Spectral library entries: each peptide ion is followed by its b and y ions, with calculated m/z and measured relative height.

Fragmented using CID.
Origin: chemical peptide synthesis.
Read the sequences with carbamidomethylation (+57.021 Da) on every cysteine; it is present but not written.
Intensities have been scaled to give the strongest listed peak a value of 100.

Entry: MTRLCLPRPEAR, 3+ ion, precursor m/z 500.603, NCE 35
mz 175.119 intensity 4 "y1+"
mz 195.102 intensity 1 "b3++"
mz 233.095 intensity 2 "b2+"
mz 236.629 intensity 1 "y4++"
mz 246.156 intensity 35 "y2+"
mz 331.659 intensity 1 "b5++"
mz 363.206 intensity 2 "y6++"
mz 375.199 intensity 1 "y3+"
mz 388.201 intensity 1 "b6++"
mz 389.197 intensity 3 "b3+"
mz 419.748 intensity 1 "y7++"
mz 436.728 intensity 2 "b7++"
mz 472.251 intensity 14 "y4+"
mz 502.281 intensity 1 "b4+"
mz 514.778 intensity 7 "b8++"
mz 556.306 intensity 7 "y9++"
mz 563.305 intensity 5 "b9++"
mz 627.826 intensity 100 "b10++"
mz 634.356 intensity 1 "y10++"
mz 662.311 intensity 5 "b5+"
mz 663.344 intensity 13 "b11++"
mz 725.405 intensity 1 "y6+"
mz 775.395 intensity 5 "b6+"
mz 838.489 intensity 1 "y7+"
mz 872.448 intensity 1 "b7+"
mz 998.520 intensity 1 "y8+"
mz 1028.549 intensity 1 "b8+"

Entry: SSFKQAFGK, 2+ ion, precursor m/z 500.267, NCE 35
mz 147.113 intensity 4 "y1+"
mz 175.071 intensity 4 "b2+"
mz 204.134 intensity 18 "y2+"
mz 289.650 intensity 1 "b5++"
mz 322.140 intensity 2 "b3+"
mz 325.169 intensity 1 "b6++"
mz 339.700 intensity 6 "y6++"
mz 351.203 intensity 22 "y3+"
mz 413.235 intensity 100 "y7++"
mz 422.240 intensity 24 "y4+"
mz 427.214 intensity 1 "b8++"
mz 450.235 intensity 4 "b4+"
mz 456.751 intensity 41 "y8++"
mz 550.298 intensity 51 "y5+"
mz 578.293 intensity 8 "b5+"
mz 649.330 intensity 12 "b6+"
mz 678.393 intensity 43 "y6+"
mz 796.399 intensity 20 "b7+"
mz 825.462 intensity 24 "y7+"
mz 853.420 intensity 9 "b8+"
mz 912.494 intensity 1 "y8+"

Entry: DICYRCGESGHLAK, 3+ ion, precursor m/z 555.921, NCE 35
mz 166.121 intensity 1 "y3++"
mz 218.150 intensity 1 "y2+"
mz 229.118 intensity 4 "b2+"
mz 234.650 intensity 1 "y4++"
mz 263.161 intensity 1 "y5++"
mz 306.677 intensity 1 "y6++"
mz 331.234 intensity 1 "y3+"
mz 354.660 intensity 1 "b5++"
mz 371.198 intensity 1 "y7++"
mz 389.149 intensity 3 "b3+"
mz 399.709 intensity 1 "y8++"
mz 434.676 intensity 1 "b6++"
mz 463.186 intensity 1 "b7++"
mz 468.293 intensity 2 "y4+"
mz 525.314 intensity 3 "y5+"
mz 527.708 intensity 2 "b8++"
mz 552.212 intensity 1 "b4+"
mz 557.775 intensity 1 "y10++"
mz 571.224 intensity 1 "b9++"
mz 599.734 intensity 1 "b10++"
mz 612.346 intensity 5 "y6+"
mz 639.306 intensity 24 "y11++"
mz 668.264 intensity 2 "b11++"
mz 708.313 intensity 1 "b5+"
mz 719.322 intensity 100 "y12++"
mz 724.806 intensity 3 "b12++"
mz 741.389 intensity 1 "y7+"
mz 760.324 intensity 4 "b13++"
mz 775.864 intensity 1 "y13++"
mz 798.410 intensity 1 "y8+"
mz 868.344 intensity 1 "b6+"
mz 925.365 intensity 1 "b7+"
mz 958.441 intensity 1 "y9+"
mz 1054.408 intensity 1 "b8+"
mz 1114.542 intensity 1 "y10+"
mz 1141.440 intensity 1 "b9+"
mz 1198.462 intensity 1 "b10+"

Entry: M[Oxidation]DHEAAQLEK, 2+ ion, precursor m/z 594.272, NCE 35
mz 263.070 intensity 26 "b2+"
mz 276.155 intensity 44 "y2+"
mz 330.190 intensity 14 "y6++"
mz 336.126 intensity 12 "b6++"
mz 389.239 intensity 39 "y3+"
mz 400.129 intensity 44 "b3+"
mz 400.156 intensity 44 "b7++"
mz 456.698 intensity 26 "b8++"
mz 463.241 intensity 100 "y8++"
mz 517.298 intensity 49 "y4+"
mz 520.754 intensity 21 "y9++"
mz 521.219 intensity 28 "b9++"
mz 529.171 intensity 66 "b4+"
mz 588.335 intensity 83 "y5+"
mz 600.208 intensity 2 "b5+"
mz 659.372 intensity 52 "y6+"
mz 671.245 intensity 41 "b6+"
mz 788.415 intensity 46 "y7+"
mz 799.304 intensity 24 "b7+"
mz 912.388 intensity 28 "b8+"
mz 925.474 intensity 21 "y8+"
mz 1041.431 intensity 32 "b9+"

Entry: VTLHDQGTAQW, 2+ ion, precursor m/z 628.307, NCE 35
mz 201.123 intensity 3 "b2+"
mz 205.097 intensity 27 "y1+"
mz 314.207 intensity 1 "b3+"
mz 333.156 intensity 19 "y2+"
mz 376.190 intensity 1 "b7++"
mz 404.193 intensity 14 "y3+"
mz 426.714 intensity 4 "b8++"
mz 451.266 intensity 8 "b4+"
mz 462.233 intensity 10 "b9++"
mz 471.707 intensity 11 "y8++"
mz 505.241 intensity 7 "y4+"
mz 526.262 intensity 100 "b10++"
mz 528.249 intensity 7 "y9++"
mz 562.262 intensity 13 "y5+"
mz 566.293 intensity 12 "b5+"
mz 578.773 intensity 6 "y10++"
mz 690.321 intensity 7 "y6+"
mz 694.352 intensity 19 "b6+"
mz 751.373 intensity 10 "b7+"
mz 805.348 intensity 7 "y7+"
mz 852.421 intensity 42 "b8+"
mz 923.458 intensity 53 "b9+"
mz 942.406 intensity 3 "y8+"
mz 1051.517 intensity 95 "b10+"
mz 1055.490 intensity 9 "y9+"
mz 1156.538 intensity 1 "y10+"

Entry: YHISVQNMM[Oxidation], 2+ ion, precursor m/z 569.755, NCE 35
mz 166.053 intensity 16 "y1+"
mz 251.126 intensity 1 "b4++"
mz 297.094 intensity 40 "y2+"
mz 301.130 intensity 25 "b2+"
mz 411.137 intensity 69 "y3+"
mz 414.214 intensity 38 "b3+"
mz 421.711 intensity 10 "b7++"
mz 487.232 intensity 22 "b8++"
mz 488.223 intensity 3 "y8++"
mz 501.246 intensity 19 "b4+"
mz 539.195 intensity 80 "y4+"
mz 600.314 intensity 53 "b5+"
mz 638.264 intensity 18 "y5+"
mz 725.296 intensity 19 "y6+"
mz 728.373 intensity 99 "b6+"
mz 838.380 intensity 15 "y7+"
mz 842.416 intensity 55 "b7+"
mz 973.456 intensity 100 "b8+"
mz 975.439 intensity 3 "y8+"